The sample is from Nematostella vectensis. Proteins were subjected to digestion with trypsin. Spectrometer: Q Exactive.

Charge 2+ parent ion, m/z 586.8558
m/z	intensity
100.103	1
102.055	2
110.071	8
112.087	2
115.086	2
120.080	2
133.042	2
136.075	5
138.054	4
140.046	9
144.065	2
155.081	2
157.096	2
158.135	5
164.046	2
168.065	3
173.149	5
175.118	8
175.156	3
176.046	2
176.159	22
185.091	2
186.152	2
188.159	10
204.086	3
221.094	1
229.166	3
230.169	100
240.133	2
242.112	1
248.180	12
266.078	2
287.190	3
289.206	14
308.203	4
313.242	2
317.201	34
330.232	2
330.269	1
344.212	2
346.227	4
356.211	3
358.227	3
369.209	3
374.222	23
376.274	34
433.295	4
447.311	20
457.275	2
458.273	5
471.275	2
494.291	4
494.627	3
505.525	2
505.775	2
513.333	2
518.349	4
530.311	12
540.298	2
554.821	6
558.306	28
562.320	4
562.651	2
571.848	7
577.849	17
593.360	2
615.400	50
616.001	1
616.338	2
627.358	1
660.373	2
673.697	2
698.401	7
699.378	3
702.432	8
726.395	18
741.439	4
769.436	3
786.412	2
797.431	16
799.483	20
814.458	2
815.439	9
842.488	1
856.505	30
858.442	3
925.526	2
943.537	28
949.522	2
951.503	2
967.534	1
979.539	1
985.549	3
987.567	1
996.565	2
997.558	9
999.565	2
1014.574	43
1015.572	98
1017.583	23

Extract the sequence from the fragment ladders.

The precursor is at m/z 586.8558, its charge is 2+, and its neutral mass is 1171.697 Da.

y ions, from the C-terminus, starting at water plus a proton (19.018):
y1 376.274: +357.256 = K(+229.16)
y2 447.311: +71.037 = A
y3 518.349: +71.038 = A
y4 615.400: +97.051 = P
y5 702.432: +87.032 = S
y6 799.483: +97.051 = P
y7 856.505: +57.022 = G
Remaining mass between the last y ion and MH+: 316.20 = S with the terminal +229.16

From the N-terminus, the b series, with one proton (1.007) as its origin:
b1 317.201: +316.194 = S with the terminal +229.16
b2 374.222: +57.021 = G
b3 471.275: +97.053 = P
b4 558.306: +87.031 = S
b6 726.395: +168.089 = a gap (could be A + P, in either order)
b7 797.431: +71.036 = A
Last b ion to MH+ minus water: 357.26 = K(+229.16)

Result: [TMT6plex]-SGPSPAAK[TMT6plex], 1171.697 Da (calculated).

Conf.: high
Fragment assignments: {"whole tag": 230.169, "int PAA": 240.133, "int GPS": 242.112, "a1": 289.206, "y4^2+": 308.203, "b1": 317.201, "a2": 346.227, "b2-H2O": 356.211, "b2": 374.222, "y1": 376.274, "y2": 447.311, "b3": 471.275, "y3": 518.349, "a4": 530.311, "b4-H2O": 540.298, "b4": 558.306, "precursor-H2O^2+": 577.849, "y4": 615.400, "a6": 698.401, "y5": 702.432, "b6": 726.395, "a7": 769.436, "b7": 797.431, "y6": 799.483, "y7": 856.505}